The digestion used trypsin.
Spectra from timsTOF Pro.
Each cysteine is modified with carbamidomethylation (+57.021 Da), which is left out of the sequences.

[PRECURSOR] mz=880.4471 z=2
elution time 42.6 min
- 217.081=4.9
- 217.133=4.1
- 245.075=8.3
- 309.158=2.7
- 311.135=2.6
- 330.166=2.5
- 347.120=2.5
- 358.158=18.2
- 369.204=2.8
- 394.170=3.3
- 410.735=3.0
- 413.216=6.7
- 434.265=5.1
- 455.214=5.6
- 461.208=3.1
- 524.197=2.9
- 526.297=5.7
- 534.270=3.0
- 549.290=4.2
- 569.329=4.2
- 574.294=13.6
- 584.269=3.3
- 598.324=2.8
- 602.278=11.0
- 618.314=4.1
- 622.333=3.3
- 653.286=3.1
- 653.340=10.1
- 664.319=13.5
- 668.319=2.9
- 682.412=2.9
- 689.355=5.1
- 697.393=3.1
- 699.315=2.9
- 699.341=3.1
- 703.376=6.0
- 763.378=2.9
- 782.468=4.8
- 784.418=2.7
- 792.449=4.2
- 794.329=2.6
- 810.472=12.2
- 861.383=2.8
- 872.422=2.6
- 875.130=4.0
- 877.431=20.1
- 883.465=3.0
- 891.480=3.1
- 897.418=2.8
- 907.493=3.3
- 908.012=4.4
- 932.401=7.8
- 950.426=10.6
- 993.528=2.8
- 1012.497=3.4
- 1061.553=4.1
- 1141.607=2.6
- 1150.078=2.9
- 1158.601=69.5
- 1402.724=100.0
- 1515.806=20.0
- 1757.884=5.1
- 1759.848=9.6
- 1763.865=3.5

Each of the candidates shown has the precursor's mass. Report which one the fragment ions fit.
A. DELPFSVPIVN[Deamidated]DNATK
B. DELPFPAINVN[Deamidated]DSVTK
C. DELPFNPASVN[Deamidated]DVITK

DELPFPAINVN[Deamidated]DSVTK (B).

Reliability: secure
Peak assignments: y4 = 434.265; y5 +D = 549.290; y6 +N[Deamidated] = 664.319; y7 +V = 763.378; y8 +N = 877.431; y10 +AI = 1061.553; y11 +P = 1158.601; y12++ +F = 653.340; y13 +P = 1402.724; y14 +L = 1515.806; b2 +DE = 245.075; b3 +L = 358.158; b4 +P = 455.214; b5 +F = 602.278; b6 +P = 699.341; b8 +AI = 883.465; b5-H2O = 584.269; a2 = 217.081; a3 = 330.166